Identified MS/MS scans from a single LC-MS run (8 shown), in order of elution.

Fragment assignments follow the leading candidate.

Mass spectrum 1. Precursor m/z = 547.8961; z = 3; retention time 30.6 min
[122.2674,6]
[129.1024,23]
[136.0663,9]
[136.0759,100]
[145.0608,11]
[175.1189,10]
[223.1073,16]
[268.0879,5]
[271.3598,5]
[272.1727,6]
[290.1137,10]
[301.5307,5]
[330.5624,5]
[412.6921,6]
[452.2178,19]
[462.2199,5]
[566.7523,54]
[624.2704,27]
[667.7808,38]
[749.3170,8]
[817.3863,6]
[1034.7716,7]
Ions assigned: 175.1189 y1; 272.1727 y2; 452.2178 y8²⁺; 566.7523 y11²⁺; 624.2704 y12²⁺; 667.7808 y13²⁺; 749.3170 y14²⁺; 145.0608 b2; 290.1137 b3-H2O; 136.0759 immonium Y
Putative peptide: GSYSN(deam)GGDSGDSERPR (90%)

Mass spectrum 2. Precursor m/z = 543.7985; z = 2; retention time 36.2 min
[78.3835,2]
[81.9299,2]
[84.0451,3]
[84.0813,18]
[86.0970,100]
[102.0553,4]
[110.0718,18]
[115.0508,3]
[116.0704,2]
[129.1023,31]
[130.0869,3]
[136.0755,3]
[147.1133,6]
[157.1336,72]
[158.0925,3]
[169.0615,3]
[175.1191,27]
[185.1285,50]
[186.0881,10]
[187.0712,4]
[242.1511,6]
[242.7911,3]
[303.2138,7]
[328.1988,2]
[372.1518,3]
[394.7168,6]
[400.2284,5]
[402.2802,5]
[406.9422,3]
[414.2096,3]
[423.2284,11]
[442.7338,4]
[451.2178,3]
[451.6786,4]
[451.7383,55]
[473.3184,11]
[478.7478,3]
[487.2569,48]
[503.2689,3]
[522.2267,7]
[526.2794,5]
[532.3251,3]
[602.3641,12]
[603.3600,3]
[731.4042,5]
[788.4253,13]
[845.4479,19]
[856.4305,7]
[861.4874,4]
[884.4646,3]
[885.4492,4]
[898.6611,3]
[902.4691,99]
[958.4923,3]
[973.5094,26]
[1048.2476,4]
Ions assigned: 175.1191 y1; 303.2138 y2; 402.2802 y3; 473.3184 y4; 602.3641 y5; 731.4042 y6; 788.4253 y7; 394.7168 y7²⁺; 845.4479 y8; 423.2284 y8²⁺; 902.4691 y9; 451.7383 y9²⁺; 973.5094 y10; 487.2569 y10²⁺; 185.1285 b2; 242.1511 b3; 158.0925 y1-NH3; 884.4646 y9-H2O; 885.4492 y9-NH3; 442.7338 y9-H2O²⁺; 478.7478 y10-NH3²⁺; 157.1336 a2; 115.0508 GG internal; 169.0615 GE-H2O internal; 186.0881 AGG internal; 187.0712 GE internal; 84.0451 immonium E-H2O; 84.0813 immonium K-NH3; 86.0970 immonium L/I; 102.0553 immonium E
Putative peptide: LAGGGEEAVKR (99%)

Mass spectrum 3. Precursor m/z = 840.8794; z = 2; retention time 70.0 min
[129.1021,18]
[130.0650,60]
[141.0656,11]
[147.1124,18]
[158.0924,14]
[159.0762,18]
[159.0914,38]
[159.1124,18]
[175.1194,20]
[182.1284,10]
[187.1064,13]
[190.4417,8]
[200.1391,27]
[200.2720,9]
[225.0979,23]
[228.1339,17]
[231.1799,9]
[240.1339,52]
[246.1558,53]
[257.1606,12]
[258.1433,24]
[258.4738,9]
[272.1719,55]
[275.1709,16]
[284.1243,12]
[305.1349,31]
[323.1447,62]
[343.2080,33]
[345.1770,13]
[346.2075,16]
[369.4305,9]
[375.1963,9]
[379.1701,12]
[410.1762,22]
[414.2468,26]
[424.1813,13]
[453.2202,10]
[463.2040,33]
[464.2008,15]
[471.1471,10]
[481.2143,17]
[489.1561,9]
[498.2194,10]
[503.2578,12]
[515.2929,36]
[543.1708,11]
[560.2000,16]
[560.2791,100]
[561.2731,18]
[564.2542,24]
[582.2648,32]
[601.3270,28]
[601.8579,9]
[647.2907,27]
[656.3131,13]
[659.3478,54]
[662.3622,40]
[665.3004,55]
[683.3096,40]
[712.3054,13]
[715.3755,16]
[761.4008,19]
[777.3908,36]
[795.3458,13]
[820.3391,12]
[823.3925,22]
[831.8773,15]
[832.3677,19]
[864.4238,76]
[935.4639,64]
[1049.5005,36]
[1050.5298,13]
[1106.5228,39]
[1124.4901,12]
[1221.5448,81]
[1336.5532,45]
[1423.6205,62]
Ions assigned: 175.1194 y1; 272.1719 y2; 343.2080 y3; 414.2468 y4; 515.2929 y5; 662.3622 y6; 777.3908 y7; 864.4238 y8; 935.4639 y9; 1049.5005 y10; 1106.5228 y11; 1221.5448 y12; 1423.6205 y14; 712.3054 y14²⁺; 159.0762 b2; 258.1433 b3; 345.1770 b4; 158.0924 y1-NH3; 141.0656 b2-H2O; 240.1339 b3-H2O; 831.8773 parent-H2O²⁺; 832.3677 parent-NH3²⁺; 159.1124 SV-CO internal; 187.1064 SV internal
Putative peptide: ASVSDN(deam)GNASDFTAAPR (99%)

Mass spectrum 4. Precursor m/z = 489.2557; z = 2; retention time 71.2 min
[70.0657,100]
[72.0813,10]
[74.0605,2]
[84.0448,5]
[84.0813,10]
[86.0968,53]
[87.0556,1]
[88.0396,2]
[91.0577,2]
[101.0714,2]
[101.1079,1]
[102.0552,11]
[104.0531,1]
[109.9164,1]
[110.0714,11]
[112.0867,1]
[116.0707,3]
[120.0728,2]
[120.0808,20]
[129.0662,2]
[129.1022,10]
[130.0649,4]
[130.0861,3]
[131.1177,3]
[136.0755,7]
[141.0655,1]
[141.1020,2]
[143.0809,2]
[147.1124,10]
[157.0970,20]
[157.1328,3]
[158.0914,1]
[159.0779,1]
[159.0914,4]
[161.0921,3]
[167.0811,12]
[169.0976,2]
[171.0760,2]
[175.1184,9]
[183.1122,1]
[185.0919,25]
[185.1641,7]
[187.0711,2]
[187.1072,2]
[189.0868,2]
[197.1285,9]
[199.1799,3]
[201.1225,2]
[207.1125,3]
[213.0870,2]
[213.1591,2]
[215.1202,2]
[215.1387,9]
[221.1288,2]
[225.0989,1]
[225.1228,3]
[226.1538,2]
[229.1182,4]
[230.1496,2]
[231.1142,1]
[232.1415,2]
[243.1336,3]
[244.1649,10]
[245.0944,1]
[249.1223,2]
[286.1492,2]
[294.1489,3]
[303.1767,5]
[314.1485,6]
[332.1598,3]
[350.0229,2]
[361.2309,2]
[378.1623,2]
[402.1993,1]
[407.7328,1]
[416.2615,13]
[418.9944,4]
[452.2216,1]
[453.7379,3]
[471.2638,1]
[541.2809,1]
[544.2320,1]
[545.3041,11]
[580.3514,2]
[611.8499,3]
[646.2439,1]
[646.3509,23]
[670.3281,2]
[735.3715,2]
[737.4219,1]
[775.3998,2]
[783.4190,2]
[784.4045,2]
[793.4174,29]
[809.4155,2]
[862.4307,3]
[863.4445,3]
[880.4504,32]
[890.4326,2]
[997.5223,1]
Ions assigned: 175.1184 y1; 232.1415 y2; 303.1767 y3; 416.2615 y4; 545.3041 y5; 646.3509 y6; 793.4174 y7; 880.4504 y8; 185.0919 b2; 332.1598 b3; 158.0914 y1-NH3; 286.1492 y3-NH3; 167.0811 b2-H2O; 314.1485 b3-H2O; 157.0970 a2; 101.0714 AG-CO internal; 129.0662 AG internal; 215.1387 EI-CO internal; 221.1288 FT-CO internal; 225.1228 EI-H2O internal; 231.1142 FT-H2O internal; 243.1336 EI internal; 249.1223 FT internal; 378.1623 FTE internal; 70.0657 immonium P; 74.0605 immonium T; 84.0448 immonium E-H2O; 86.0968 immonium L/I; 102.0552 immonium E; 112.0867 immonium R-NH3; 120.0808 immonium F
Putative peptide: PSFTEIAGR (99%)

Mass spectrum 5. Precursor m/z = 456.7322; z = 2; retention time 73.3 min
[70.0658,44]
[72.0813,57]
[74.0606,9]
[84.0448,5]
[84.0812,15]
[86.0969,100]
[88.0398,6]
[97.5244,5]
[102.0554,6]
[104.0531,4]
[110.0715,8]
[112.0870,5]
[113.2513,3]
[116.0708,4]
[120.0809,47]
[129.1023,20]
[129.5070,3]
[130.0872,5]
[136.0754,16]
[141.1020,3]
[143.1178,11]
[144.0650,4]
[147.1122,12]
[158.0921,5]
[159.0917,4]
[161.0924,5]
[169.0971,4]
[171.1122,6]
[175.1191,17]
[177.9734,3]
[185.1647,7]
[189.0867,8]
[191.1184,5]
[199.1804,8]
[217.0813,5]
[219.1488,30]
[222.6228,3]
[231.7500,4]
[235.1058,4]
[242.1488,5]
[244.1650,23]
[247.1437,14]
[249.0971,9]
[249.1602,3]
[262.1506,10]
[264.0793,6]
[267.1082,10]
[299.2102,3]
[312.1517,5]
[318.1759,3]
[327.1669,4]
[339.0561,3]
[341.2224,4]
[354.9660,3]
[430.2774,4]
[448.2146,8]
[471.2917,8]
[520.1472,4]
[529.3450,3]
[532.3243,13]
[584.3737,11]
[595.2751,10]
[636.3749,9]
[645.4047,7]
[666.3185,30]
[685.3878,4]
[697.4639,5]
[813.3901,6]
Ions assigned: 175.1191 y1; 262.1506 y2; 448.2146 y4; 595.2751 y5; 666.3185 y6; 813.3901 y7; 247.1437 b2; 318.1759 b3; 158.0921 y1-NH3; 219.1488 a2; 72.0813 immonium V; 84.0448 immonium E-H2O; 102.0554 immonium E; 112.0870 immonium R-NH3; 120.0809 immonium F
Putative peptide: VFAFGESR (99%)

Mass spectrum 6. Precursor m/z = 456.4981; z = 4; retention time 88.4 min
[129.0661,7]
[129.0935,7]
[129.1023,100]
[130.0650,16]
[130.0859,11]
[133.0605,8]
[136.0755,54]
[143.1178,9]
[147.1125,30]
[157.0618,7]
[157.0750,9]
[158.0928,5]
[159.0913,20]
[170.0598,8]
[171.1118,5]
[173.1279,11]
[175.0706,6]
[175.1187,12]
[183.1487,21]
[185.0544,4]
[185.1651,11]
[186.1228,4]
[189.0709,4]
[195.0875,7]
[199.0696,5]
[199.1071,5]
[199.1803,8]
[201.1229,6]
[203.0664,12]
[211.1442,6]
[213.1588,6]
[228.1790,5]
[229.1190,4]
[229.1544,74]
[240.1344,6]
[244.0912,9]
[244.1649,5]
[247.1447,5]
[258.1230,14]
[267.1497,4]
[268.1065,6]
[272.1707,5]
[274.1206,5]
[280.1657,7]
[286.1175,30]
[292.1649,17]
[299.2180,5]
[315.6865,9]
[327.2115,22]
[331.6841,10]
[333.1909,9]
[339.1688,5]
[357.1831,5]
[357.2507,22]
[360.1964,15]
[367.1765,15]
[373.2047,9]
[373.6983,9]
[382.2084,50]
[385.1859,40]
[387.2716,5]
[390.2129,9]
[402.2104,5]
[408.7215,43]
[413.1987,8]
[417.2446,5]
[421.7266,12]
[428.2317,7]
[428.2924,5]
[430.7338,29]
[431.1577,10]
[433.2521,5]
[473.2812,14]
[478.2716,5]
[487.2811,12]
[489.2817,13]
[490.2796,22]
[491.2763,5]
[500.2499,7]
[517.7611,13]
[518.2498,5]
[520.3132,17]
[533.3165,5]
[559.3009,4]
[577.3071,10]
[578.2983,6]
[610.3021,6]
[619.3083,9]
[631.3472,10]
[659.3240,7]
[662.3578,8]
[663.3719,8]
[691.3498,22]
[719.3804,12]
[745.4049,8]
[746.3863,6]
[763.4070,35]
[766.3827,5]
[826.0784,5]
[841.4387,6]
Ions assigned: 229.1544 y2; 357.2507 y3; 520.3132 y4; 186.1228 b2; 533.3165 b5; 662.3578 b6; 331.6841 b6²⁺; 763.4070 b7; 382.2084 b7²⁺; 430.7338 b8²⁺; 487.2811 b9²⁺; 211.1442 y2-H2O; 631.3472 y5-NH3; 745.4049 b7-H2O; 746.3863 b7-NH3; 373.2047 b7-H2O²⁺; 373.6983 b7-NH3²⁺; 421.7266 b8-H2O²⁺; 478.2716 b9-H2O²⁺; 136.0755 immonium Y
Putative peptide: KGPLHETPISDQYKPL (98%)

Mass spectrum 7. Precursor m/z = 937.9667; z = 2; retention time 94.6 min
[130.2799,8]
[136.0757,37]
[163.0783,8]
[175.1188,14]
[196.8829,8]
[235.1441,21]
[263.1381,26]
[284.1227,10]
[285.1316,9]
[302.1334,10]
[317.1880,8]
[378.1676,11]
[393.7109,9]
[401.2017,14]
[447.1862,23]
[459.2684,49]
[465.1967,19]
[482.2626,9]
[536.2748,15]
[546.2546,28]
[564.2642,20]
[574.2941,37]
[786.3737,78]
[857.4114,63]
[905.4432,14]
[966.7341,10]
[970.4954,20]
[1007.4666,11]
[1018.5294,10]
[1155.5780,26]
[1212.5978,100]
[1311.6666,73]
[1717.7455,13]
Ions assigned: 175.1188 y1; 459.2684 y4; 574.2941 y5; 786.3737 y7; 857.4114 y8; 970.4954 y9; 1155.5780 y11; 1212.5978 y12; 1311.6666 y13; 263.1381 b2; 378.1676 b3; 465.1967 b4; 564.2642 b5; 905.4432 b9; 1018.5294 b10; 447.1862 b4-H2O; 546.2546 b5-H2O; 235.1441 a2; 536.2748 a5; 284.1227 APD internal; 302.1334 VDS internal; 401.2017 VDSV internal; 136.0757 immonium Y
Putative peptide: YVDSVVGGQIAPDN(deam)NIGR (90%); else YVDSVVGGQIAPDNN(deam)IGR (5%)

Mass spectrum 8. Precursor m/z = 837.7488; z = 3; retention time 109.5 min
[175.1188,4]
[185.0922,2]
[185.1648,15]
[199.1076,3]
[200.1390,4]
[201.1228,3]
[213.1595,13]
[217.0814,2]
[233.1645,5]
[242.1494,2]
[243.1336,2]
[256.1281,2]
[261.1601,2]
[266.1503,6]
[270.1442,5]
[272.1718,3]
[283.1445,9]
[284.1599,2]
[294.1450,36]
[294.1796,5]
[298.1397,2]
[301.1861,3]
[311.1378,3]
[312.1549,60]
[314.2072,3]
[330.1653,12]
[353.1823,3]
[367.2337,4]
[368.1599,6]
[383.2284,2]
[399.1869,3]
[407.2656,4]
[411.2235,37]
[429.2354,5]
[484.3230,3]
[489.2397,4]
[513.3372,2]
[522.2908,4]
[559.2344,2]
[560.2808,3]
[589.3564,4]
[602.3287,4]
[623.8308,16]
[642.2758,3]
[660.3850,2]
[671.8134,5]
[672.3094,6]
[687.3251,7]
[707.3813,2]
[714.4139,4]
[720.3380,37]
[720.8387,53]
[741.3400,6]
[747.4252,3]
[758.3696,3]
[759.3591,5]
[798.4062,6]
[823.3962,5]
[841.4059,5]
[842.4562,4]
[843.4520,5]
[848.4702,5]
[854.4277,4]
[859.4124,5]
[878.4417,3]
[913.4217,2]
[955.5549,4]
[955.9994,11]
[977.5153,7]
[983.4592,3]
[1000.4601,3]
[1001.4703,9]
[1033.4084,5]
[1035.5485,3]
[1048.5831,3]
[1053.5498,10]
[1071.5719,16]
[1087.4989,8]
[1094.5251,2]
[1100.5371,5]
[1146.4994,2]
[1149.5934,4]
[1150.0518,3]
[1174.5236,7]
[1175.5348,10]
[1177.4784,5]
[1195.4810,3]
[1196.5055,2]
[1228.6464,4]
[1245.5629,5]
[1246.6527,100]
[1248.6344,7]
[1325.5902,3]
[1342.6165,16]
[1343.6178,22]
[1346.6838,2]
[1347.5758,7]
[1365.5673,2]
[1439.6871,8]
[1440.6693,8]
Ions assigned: 294.1796 y2; 407.2656 y3; 522.2908 y4; 798.4062 y6; 913.4217 y7; 1000.4601 y8; 1087.4989 y9; 1174.5236 y10; 1245.5629 y11; 1342.6165 y12; 671.8134 y12²⁺; 1439.6871 y13; 720.3380 y13²⁺; 213.1595 b2; 314.2072 b3; 513.3372 b5; 1071.5719 b11; 1325.5902 y12-NH3; 367.2337 b4-H2O; 1053.5498 b11-H2O; 1248.6344 b13-NH3; 185.1648 a2; 256.1281 PAS internal; 266.1503 PPA internal; 298.1397 PAE internal; 301.1861 TAK internal; 353.1823 SPPA internal; 559.2344 PAESSS internal; 672.3094 y12²⁺ isotope; 720.8387 y13²⁺ isotope; 1001.4703 y8 isotope; 1175.5348 y10 isotope; 1343.6178 y12 isotope
Putative peptide: IVTAKPAESSSPPASSSDFEDLFK selected as M+1 (99%)

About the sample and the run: The sample analysed here came from Arabidopsis thaliana. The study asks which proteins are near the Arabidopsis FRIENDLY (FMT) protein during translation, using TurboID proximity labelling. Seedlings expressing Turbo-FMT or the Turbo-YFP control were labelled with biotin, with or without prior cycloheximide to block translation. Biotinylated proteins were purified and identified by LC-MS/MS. Sample details: material: seedlings; time: 8 days growth, 6 h biotin labelling; medium: liquid medium; extract: streptavidin-purified biotinylated proteins, on-bead trypsin digest. Enzymatic digestion was performed using trypsin. The experiment used Q Exactive Plus as its mass spectrometer.